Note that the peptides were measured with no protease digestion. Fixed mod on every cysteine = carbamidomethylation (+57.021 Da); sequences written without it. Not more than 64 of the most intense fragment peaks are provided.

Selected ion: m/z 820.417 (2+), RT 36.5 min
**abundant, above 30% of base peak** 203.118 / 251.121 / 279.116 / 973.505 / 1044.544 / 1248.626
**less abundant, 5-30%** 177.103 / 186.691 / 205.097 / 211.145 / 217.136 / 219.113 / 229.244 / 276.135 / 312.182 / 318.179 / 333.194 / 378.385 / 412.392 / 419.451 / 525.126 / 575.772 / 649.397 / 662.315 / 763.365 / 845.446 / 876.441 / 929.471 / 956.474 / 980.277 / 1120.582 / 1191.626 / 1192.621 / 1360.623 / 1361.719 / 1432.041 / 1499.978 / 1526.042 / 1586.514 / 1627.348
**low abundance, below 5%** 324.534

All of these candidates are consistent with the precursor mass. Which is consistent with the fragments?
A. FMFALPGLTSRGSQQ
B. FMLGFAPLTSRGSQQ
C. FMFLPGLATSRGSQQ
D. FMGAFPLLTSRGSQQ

(B)
Series b and y, matched ions: 5 for A, 9 for B, 4 for C and 5 for D.

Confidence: confident
Annotated peaks: 662.315 (y6+) | 763.365 (y7+) | 876.441 (y8+) | 973.505 (y9+) | 1044.544 (y10+) | 1191.626 (y11+) | 1248.626 (y12+) | 1361.719 (y13+) | 279.116 (b2+) | 956.474 (y9-NH3+) | 251.121 (a2+) | 177.103 (int(GF-CO)) | 205.097 (int(GF)) | 211.145 (int(PL)) | 219.113 (int(FA)) | 276.135 (int(GFA)) | 318.179 (int(LGF)) | 1192.621 (y11+ M+1)